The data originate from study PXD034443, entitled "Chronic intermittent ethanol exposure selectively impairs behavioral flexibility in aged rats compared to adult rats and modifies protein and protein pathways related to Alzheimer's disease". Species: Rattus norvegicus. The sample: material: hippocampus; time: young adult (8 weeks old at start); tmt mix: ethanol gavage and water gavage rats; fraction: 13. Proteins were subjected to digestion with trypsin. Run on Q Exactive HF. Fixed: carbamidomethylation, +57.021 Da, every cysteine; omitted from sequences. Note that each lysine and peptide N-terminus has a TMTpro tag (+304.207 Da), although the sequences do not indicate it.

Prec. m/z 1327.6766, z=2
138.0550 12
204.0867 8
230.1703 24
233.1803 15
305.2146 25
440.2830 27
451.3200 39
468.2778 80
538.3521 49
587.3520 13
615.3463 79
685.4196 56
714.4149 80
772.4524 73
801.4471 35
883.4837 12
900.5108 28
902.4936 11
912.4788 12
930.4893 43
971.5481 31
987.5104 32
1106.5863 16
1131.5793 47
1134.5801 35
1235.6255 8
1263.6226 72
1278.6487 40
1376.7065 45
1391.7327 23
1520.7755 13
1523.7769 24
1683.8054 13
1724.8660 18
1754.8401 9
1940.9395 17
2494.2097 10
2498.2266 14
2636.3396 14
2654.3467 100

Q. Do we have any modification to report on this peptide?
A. No.

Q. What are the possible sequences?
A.
  YFVSEGFELFCAQSFSK [secure]

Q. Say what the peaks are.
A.
* 305.21 = tag ion
* 440.28 = a(1)
* 451.32 = y(1)
* 468.28 = b(1)
* 538.35 = y(2)
* 587.35 = a(2)
* 615.35 = b(2)
* 685.42 = y(3)
* 714.41 = b(3)
* 772.45 = y(4)
* 801.45 = b(4)
* 883.48 = y(5)-NH3
* 900.51 = y(5)
* 902.49 = a(5)
* 912.48 = b(5)-H2O
* 930.49 = b(5)
* 971.55 = y(6)
* 987.51 = b(6)
* 1106.59 = a(7)
* 1131.58 = y(7)
* 1134.58 = b(7)
* 1235.63 = a(8)
* 1263.62 = b(8)
* 1278.65 = y(8)
* 1376.71 = b(9)
* 1391.73 = y(9)
* 1520.78 = y(10)
* 1523.78 = b(10)
* 1683.81 = b(11)
* 1724.87 = y(12)
* 1754.84 = b(12)
* 1940.94 = y(14)
* 2654.35 = precursor

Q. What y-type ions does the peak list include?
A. y1, y2, y3, y4, y5, y6, y7, y8, y9, y10, y12 and y14.